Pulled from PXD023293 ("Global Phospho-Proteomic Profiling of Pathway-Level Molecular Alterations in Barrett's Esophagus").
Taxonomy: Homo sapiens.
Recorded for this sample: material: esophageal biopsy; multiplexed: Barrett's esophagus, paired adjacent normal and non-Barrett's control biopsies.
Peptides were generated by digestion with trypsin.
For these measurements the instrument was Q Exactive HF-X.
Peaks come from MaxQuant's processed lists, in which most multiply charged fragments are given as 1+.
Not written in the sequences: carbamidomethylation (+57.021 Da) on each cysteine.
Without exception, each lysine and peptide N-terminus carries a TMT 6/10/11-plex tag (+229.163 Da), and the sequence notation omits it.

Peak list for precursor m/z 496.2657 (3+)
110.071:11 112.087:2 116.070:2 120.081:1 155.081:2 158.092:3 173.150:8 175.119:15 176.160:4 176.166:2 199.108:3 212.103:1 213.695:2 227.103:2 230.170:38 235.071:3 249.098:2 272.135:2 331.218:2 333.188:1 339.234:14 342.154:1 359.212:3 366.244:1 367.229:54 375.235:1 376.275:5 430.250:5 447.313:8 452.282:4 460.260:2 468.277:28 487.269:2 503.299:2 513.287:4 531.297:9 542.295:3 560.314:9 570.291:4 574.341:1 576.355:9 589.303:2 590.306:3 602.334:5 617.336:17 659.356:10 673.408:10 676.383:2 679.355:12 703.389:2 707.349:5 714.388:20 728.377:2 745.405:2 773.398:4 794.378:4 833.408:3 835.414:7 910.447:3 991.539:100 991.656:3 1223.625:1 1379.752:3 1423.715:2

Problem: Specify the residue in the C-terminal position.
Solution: Arginine (R)

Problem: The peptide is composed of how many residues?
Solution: Peptide length = 13 residues.

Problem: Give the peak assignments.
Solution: 175.119 is y1+; 375.235 is y3+; 560.314 is y5+; 617.336 is y6+; 714.388 is y7+; 359.212 is b1+; 430.250 is b2+; 531.297 is b3+; 602.334 is b4+; 659.356 is b5+; 773.398 is b6+; 158.092 is y1-NH3+; 513.287 is b3-H2O+; 910.447 is b8-NH3+; 331.218 is a1+; 574.341 is a4+; 745.405 is a6+; 212.103 is int. PGG; 112.087 is immonium R-NH3; 230.170 is tag ion

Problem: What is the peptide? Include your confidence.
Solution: EATAGNPGGQTVR (near certain)

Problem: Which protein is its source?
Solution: Multifunctional protein CAD (CAD, P27708), residues 359 to 371.

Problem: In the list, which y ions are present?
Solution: y1, y3, y5, y6 and y7.

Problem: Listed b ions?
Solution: b1, b2, b3, b4, b5 and b6.

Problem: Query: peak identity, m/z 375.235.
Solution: The ion at m/z 375.235 is y3+, corresponding to the last 3 residues (TVR), charge 1+.